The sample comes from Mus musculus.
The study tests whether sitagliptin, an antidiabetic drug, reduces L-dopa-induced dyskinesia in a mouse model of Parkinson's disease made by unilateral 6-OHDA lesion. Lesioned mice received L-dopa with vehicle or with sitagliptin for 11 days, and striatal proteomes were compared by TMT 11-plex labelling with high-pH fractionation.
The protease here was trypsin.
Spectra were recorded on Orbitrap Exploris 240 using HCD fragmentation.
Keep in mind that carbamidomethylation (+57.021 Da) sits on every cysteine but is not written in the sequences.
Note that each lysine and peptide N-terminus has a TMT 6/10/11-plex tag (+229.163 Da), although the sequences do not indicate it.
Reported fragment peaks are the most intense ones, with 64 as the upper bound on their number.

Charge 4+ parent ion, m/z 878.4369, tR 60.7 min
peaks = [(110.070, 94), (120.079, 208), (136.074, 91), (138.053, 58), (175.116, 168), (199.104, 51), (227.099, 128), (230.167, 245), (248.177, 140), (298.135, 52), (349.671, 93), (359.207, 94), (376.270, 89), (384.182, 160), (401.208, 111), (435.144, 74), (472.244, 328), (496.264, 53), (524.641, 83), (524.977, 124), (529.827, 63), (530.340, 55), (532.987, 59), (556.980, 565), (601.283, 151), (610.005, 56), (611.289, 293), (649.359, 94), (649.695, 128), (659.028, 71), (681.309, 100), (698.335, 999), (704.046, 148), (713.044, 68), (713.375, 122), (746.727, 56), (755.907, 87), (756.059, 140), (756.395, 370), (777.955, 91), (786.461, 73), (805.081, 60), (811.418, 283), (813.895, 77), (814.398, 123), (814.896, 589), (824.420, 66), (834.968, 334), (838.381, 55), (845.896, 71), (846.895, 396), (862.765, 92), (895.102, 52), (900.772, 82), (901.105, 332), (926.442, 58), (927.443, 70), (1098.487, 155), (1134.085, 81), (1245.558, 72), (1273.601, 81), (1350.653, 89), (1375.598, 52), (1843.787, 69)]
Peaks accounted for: immonium H = 110.07 | immonium F = 120.08 | immonium Y = 136.07 | y1+ = 175.12 | int. PE-CO = 199.10 | int. PE = 227.10 | whole tag = 230.17 | int. PEA = 298.14 | y6++ = 349.67 | b1+ = 359.21 | y3-NH3+ = 384.18 | y3+ = 401.21 | int. FGDD = 435.14 | y4+ = 472.24 | b2+ = 496.26 | b8+++ = 556.98 | y5+ = 601.28 | b3+ = 611.29 | y6-NH3+ = 681.31 | y6+ = 698.34 | b12+++ = 713.04 | b12+++ iso1 = 713.38 | b13+++ = 756.06 | b13+++ iso1 = 756.40 | b14+++ = 805.08 | y7+ = 811.42 | b8++ = 834.97 | b17+++ = 900.77 | y8+ = 926.44 | y10+ = 1098.49 | y11+ = 1245.56 | b17++ = 1350.65
Putative peptide: EHDVKKEDGTFYEFGDDIPEAPER
Est. probability: 99%
Mods: only the fixed ones; Molecular formula: C148[13C]12H239N34[15N]3O51; Precursor mass error: -10.7 ppm; Cleavages seen: 14 of 23; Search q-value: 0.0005; Protein match: Asparagine--tRNA ligase, cytoplasmic (Nars1, Q8BP47); Protein's organism: Mus musculus; Observed mass: 3509.718 Da